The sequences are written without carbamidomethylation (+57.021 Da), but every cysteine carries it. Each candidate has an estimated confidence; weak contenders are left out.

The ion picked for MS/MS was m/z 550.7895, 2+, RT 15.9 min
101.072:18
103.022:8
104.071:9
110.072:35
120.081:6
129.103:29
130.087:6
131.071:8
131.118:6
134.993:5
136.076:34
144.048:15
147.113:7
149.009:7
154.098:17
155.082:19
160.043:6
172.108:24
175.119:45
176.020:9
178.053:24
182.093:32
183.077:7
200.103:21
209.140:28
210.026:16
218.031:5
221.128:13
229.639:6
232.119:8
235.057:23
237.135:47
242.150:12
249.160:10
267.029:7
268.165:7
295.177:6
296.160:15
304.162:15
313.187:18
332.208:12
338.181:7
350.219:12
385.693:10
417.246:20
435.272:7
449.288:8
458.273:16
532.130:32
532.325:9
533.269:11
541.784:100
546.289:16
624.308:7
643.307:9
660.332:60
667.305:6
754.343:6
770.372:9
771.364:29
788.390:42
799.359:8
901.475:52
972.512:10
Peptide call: QALQNELER - firm
Modified residues: none
Chemical formula: C45H77N15O17
Theoretical neutral mass: 1099.5622 Da
Precursor error: +2.1 ppm
From protein: Microtubule cross-linking factor 1 (MTCL1, Q9Y4B5)
Residues: 468-476
Measured neutral mass: 1099.564 Da
Order taken from the database: none
Peaks accounted for: [(101.072, "a1"), (172.108, "a2"), (175.119, "y1"), (182.093, "b2-18"), (183.077, "b2-17"), (200.103, "b2"), (242.150, "LQ internal"), (295.177, "b3-18"), (296.160, "b3-17"), (304.162, "y2"), (313.187, "b3"), (385.693, "y6-18^2"), (417.246, "y3"), (541.784, "precursor-18^2"), (546.289, "y4"), (643.307, "y5-17"), (660.332, "y5"), (667.305, "b6-17"), (771.364, "y6-17"), (788.390, "y6"), (901.475, "y7"), (972.512, "y8")]

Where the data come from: The sample analysed here came from Homo sapiens. Recorded for this sample: treatment: anti-DDX4 immunoprecipitation; extract: immunoprecipitate. Peptides were produced with trypsin as the protease. Fragmentation by HCD; spectra measured on LTQ Orbitrap Elite.